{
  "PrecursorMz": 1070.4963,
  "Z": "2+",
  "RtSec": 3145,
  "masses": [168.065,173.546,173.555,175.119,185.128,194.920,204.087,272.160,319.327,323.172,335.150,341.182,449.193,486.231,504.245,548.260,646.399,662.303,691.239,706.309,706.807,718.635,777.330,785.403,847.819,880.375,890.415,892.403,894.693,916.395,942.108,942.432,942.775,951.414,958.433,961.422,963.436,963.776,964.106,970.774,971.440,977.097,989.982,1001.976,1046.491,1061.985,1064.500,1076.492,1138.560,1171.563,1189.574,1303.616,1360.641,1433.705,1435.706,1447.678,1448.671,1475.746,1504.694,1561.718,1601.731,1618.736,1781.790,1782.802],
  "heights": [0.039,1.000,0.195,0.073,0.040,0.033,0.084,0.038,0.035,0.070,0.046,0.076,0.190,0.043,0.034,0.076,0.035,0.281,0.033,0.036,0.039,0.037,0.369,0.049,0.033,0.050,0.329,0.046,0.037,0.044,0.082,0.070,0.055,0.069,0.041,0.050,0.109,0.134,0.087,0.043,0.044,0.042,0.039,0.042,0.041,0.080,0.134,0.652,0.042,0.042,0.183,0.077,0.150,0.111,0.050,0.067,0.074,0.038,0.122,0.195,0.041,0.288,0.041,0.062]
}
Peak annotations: 175.119 is y1, 335.150 is y2, 449.193 is y3, 548.260 is y4, 662.303 is y5, 777.330 is y6, 890.415 is y7, 1076.492 is y8, 1189.574 is y9, 1303.616 is y10, 1360.641 is y11, 1447.678 is y12, 1504.694 is y13, 1561.718 is y14, 1618.736 is y15, 1781.790 is y16, 185.128 is b2, 272.160 is b3, 951.414 is b11, 1064.500 is b12, 1171.563 is y9-18, 341.182 is b4-18, 504.245 is b5-18, 1046.491 is b12-18, 1061.985 is prec-17(2+), 1448.671 is y12 isotope, 1782.802 is y16 isotope
Possible sequences:
1. ALSSYGGGSGNIWLDNVNC(cam)R: confident, 99%
Modifications: carbamidomethylation on C19
Calculated monoisotopic mass: 2138.9804 Da
Explained intensity: 56%
Backbone bonds with an ion: 18 of 19
From protein: Macrophage receptor MARCO (Marco, Q60754)
Taxon: Mus musculus
Neutral mass: 2138.978 Da

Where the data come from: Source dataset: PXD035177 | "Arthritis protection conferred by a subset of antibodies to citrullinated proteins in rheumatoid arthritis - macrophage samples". organism=Mus musculus. The sample: material: macrophage protein extract; treatment: LPS stimulation overnight; dose: 500 ng/ml LPS; extract: immunoprecipitation with biotinylated monoclonal antibody. The peptides result from digestion with trypsin. Which instrument and fragmentation? Orbitrap Fusion Lumos and HCD.